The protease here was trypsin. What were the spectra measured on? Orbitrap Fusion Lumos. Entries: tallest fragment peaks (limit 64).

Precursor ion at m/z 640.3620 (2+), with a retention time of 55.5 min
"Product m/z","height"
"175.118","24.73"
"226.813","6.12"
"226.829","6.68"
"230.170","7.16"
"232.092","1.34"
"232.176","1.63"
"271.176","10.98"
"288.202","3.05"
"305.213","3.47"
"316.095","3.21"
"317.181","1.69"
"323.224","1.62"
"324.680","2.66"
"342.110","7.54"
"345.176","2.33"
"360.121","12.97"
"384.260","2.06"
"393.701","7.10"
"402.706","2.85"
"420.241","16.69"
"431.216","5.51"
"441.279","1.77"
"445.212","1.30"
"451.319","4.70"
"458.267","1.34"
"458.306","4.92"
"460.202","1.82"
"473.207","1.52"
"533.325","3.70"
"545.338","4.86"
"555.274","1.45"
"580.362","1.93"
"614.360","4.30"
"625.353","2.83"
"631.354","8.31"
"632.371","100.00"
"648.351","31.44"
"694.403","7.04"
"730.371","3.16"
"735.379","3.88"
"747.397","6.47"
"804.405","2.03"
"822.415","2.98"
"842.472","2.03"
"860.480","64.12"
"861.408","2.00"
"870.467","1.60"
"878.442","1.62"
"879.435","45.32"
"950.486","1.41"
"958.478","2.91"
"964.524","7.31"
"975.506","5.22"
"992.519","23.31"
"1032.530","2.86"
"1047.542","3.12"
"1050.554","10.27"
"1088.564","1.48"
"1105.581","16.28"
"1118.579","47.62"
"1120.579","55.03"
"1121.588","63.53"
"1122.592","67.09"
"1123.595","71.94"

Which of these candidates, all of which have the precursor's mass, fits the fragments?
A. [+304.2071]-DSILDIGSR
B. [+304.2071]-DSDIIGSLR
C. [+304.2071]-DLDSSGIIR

C

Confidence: 99%
Fragment ions: y(1) (175.118), internal-SSG (232.092), y(2)-17 (271.176), y(2) (288.202), tag ion (305.213), internal-SSGI (345.176), y(3)-17 (384.260), b(1) (420.241), y(4)-17 (441.279), y(4) (458.306), b(2) (533.325), y(5) (545.338), y(6)-18 (614.360), prec-18^2+ (631.354), y(6) (632.371), b(3) (648.351), y(7)-17 (730.371), b(4) (735.379), y(7) (747.397), b(5)-18 (804.405), b(5) (822.415), y(8)-18 (842.472), y(8) (860.480), b(6) (879.435), a(7) (964.524), b(7) (992.519)